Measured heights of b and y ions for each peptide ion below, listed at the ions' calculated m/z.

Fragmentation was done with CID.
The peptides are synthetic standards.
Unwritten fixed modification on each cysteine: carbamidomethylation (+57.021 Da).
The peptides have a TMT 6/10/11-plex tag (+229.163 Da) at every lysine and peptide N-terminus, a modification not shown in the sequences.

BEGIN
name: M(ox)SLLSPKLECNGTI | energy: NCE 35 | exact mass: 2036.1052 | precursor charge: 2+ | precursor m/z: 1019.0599
# m/z  intensidad  asignación
377.2056  60  b1
464.2376  70  b2
564.2446  40  y5
577.3217  170  b3
616.3779  70  b7^2
672.9199  100  b8^2
674.3606  20  y10^2
690.4058  300  b4
693.2872  60  y6
730.9026  40  y11^2
737.4412  200  b9^2
777.4378  310  b5
787.4447  20  y12^2
806.3713  60  y7
817.4565  140  b10^2
830.9607  30  y13^2
874.4905  290  b6
902.9887  699  b12^2
953.5126  729  b13^2
1163.6292  50  y8
1231.7484  70  b7
1260.6819  999  y9
1344.8325  50  b8
1347.7140  749  y10
1460.7980  290  y11
1473.8751  50  b9
1573.8821  70  y12
1660.9142  170  y13
END

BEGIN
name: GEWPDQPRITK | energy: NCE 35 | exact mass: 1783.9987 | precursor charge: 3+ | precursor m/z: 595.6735
# m/z  intensidad  asignación
373.7579  50  y4^2
376.2757  40  y1
416.2343  100  b2
422.2843  50  y5^2
477.3234  400  y2
486.3136  869  y6^2
602.3136  80  b3
685.3931  190  y9^2
749.9144  20  y10^2
814.3933  999  b5
942.4518  50  b6
END

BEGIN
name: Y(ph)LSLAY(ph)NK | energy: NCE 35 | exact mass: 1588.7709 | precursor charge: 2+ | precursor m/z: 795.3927
# m/z  intensidad  asignación
376.2757  170  y1
473.1999  310  b1
490.3187  180  y2
559.2964  40  y7^2
586.2839  280  b2
673.3160  80  b3
733.3483  270  y3
786.4000  999  b4
804.3854  270  y4
857.4371  240  b5
917.4695  200  y5
1004.5015  370  y6
1100.4668  170  b6
1117.5856  230  y7
1214.5098  170  b7
END

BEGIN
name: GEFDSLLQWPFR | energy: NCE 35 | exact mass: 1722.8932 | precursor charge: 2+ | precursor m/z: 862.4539
# m/z  intensidad  asignación
287.1917  30  b1
416.2343  140  b2
419.2401  110  y3
563.3027  60  b3
581.3062  30  y9^2
605.3195  150  y4
678.3297  989  b4
733.3780  80  y5
765.3616  110  b5
846.4621  90  y6
878.4457  170  b6
959.5461  50  y7
991.5298  180  b7
1046.5781  999  y8
1119.5884  390  b8
1161.6051  90  y9
1305.6677  150  b9
1308.6736  160  y10
1437.7162  30  y11
1549.7888  60  b11
END

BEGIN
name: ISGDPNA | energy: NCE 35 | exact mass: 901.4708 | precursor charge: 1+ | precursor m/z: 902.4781
# m/z  intensidad  asignación
343.2543  40  b1
430.2863  30  b2
487.3078  20  b3
602.3347  999  b4
813.4304  60  b6
END

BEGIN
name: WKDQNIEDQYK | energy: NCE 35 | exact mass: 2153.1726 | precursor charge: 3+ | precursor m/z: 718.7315
# m/z  intensidad  asignación
376.2757  140  y1
387.2574  50  b2^2
416.2495  30  b1
444.7708  979  b3^2
508.8001  90  b4^2
539.3391  180  y2
565.8216  430  b5^2
622.3636  360  b6^2
667.3976  440  y3
686.8849  559  b7^2
691.3435  30  y9^2
744.3984  999  b8^2
782.4246  200  y4
808.4277  220  b9^2
869.9724  70  y10^2
888.5344  50  b3
889.9594  110  b10^2
911.4672  240  y5
1024.5513  40  y6
1130.6359  20  b5
1138.5941  40  y7
1266.6527  140  y8
1381.6797  10  y9
1487.7894  10  b8
END

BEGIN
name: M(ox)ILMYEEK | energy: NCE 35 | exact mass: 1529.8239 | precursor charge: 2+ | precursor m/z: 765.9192
# m/z  intensidad  asignación
376.2757  20  y1
377.2056  10  b1
490.2897  10  b2
505.3183  20  y2
603.3737  10  b3
734.4142  999  b4
928.4647  10  y5
1041.5488  10  y6
1154.6328  10  y7
1155.5627  10  b7
END